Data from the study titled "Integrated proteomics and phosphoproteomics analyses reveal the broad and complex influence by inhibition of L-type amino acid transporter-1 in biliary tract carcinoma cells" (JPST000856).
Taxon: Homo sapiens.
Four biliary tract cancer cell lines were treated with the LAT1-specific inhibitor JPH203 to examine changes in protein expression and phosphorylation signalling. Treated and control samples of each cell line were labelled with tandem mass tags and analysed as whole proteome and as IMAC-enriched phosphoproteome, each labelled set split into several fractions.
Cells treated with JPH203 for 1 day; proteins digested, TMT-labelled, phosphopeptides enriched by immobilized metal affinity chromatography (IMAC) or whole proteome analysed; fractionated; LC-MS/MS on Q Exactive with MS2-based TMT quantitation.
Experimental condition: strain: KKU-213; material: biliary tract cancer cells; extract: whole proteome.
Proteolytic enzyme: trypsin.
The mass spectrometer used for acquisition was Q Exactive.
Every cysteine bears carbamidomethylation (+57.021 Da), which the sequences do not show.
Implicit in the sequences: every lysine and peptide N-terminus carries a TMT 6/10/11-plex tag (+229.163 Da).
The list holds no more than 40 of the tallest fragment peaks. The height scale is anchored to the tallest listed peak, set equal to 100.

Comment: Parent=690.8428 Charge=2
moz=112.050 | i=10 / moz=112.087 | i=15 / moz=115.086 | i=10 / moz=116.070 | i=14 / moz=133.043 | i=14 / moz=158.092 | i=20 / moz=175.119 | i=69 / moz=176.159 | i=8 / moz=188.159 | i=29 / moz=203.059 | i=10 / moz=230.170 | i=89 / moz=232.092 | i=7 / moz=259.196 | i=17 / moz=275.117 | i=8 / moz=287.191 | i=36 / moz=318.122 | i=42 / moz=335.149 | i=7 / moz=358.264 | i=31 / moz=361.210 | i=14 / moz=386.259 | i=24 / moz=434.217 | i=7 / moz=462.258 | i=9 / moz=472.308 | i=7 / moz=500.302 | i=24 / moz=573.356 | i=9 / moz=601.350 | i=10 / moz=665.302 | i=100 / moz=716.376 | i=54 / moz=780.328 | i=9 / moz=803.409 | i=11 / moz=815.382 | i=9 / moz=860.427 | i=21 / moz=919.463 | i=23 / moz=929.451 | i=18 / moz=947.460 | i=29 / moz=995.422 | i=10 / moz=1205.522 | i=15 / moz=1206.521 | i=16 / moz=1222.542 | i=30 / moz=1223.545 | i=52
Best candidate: GVNTDSGSVCR
Posterior probability: 99%
Modifications: only the fixed ones | Theoretical neutral mass: 1379.6666 Da | Share of listed intensity explained: 75% | Bond coverage: 10 of 10 | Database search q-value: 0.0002 | Species: Homo sapiens | Observed mass: 1379.671 Da | Order not fixed by the main ion series: none
Explained peaks: {"665.302": "y6", "230.170": "intact tag", "175.119": "y1", "716.376": "b5", "318.122": "y2-NH3", "287.191": "b1", "358.264": "a2", "947.460": "b8", "500.302": "b3", "386.259": "b2", "919.463": "a8", "860.427": "b7", "158.092": "y1-NH3", "929.451": "b8-H2O", "259.196": "a1", "112.087": "imm R-NH3", "133.043": "imm C(cam)", "803.409": "b6", "995.422": "y9", "601.350": "b4", "573.356": "a4", "780.328": "y7", "335.149": "y2", "232.092": "int SGS", "434.217": "y3", "472.308": "a3"}